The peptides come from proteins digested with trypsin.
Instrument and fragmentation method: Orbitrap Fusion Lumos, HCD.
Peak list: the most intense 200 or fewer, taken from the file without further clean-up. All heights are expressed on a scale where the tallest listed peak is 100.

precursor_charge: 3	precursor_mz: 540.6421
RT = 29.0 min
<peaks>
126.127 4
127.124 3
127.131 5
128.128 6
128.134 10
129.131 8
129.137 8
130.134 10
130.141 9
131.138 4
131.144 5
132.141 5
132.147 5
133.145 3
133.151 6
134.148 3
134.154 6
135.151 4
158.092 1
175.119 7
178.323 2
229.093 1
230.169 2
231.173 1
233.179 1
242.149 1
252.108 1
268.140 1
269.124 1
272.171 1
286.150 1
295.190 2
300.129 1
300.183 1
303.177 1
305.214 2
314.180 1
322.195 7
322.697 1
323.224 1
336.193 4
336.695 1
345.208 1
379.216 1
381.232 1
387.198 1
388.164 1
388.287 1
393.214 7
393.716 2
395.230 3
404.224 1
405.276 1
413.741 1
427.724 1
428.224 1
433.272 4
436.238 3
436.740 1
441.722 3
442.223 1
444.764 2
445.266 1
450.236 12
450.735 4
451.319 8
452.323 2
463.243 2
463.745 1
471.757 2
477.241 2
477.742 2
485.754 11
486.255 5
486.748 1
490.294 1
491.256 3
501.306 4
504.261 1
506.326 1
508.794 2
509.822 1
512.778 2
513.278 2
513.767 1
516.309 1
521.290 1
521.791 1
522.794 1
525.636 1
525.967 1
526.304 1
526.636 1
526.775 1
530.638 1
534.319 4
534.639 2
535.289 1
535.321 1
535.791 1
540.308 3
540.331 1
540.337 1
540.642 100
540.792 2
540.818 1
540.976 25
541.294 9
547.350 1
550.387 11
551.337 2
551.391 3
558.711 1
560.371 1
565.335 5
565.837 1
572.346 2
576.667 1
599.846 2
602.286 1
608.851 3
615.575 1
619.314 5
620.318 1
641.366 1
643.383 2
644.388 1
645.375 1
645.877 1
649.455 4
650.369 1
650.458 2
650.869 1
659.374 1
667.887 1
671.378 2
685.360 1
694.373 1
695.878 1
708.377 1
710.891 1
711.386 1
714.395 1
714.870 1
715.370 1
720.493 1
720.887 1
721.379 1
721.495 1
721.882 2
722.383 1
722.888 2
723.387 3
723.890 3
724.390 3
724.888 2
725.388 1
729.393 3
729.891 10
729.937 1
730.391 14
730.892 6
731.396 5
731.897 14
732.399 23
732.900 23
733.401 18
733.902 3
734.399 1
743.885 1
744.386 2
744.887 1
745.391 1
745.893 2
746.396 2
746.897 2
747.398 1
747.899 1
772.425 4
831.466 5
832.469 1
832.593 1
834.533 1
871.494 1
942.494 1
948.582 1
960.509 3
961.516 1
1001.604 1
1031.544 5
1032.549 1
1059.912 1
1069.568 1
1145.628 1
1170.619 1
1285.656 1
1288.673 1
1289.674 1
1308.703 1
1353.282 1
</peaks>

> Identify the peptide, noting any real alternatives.
  [TMTpro]-QRAEVLQSTQR, probability 0.99

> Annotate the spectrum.
126.127 tag reporter | 127.124 tag reporter | 127.131 tag reporter | 128.128 tag reporter | 128.134 tag reporter | 129.131 tag reporter | 129.137 tag reporter | 130.134 tag reporter | 130.141 tag reporter | 131.138 tag reporter | 131.144 tag reporter | 132.141 tag reporter | 132.147 tag reporter | 133.145 tag reporter | 133.151 tag reporter | 134.148 tag reporter | 134.154 tag reporter | 135.151 tag reporter | 158.092 y1-NH3 | 175.119 y1 | 286.150 y2-NH3 | 295.190 b2 2+ | 303.177 y2 | 305.214 intact tag | 322.195 b3-NH3 2+ | 322.697 b3-NH3 2+ M+1 | 387.198 y3-NH3 | 395.230 b4 2+ | 404.224 y3 | 405.276 a1 | 433.272 b1 | 444.764 b5 2+ | 445.266 b5 2+ M+1 | 471.757 y8-H2O 2+ | 491.256 y4 | 501.306 b6 2+ | 534.639 prec-H2O 3+ | 540.642 prec 3+ | 540.976 prec 3+ M+1 | 565.335 b7 2+ | 565.837 b7 2+ M+1 | 572.346 b2-NH3 | 599.846 b8-H2O 2+ | 602.286 y5-NH3 | 608.851 b8 2+ | 619.314 y5 | 620.318 y5 M+1 | 643.383 b3-NH3 | 644.388 b3-NH3 M+1 | 650.369 b9-H2O 2+ | 650.869 b9-H2O 2+ M+1 | 659.374 b9 2+ | 715.370 y6-NH3 | 732.399 y6 | 733.401 y6 M+1 | 734.399 y6 M+2 | 772.425 b4-NH3 | 831.466 y7 | 832.469 y7 M+1 | 871.494 b5-NH3 | 942.494 y8-H2O | 960.509 y8 | 961.516 y8 M+1 | 1001.604 b6 | 1031.544 y9 | 1032.549 y9 M+1 | 1170.619 y10-NH3

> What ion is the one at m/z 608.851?
The ion b8 2+ accounts for m/z 608.851: the first 8 residues (QRAEVLQS), charge 2+.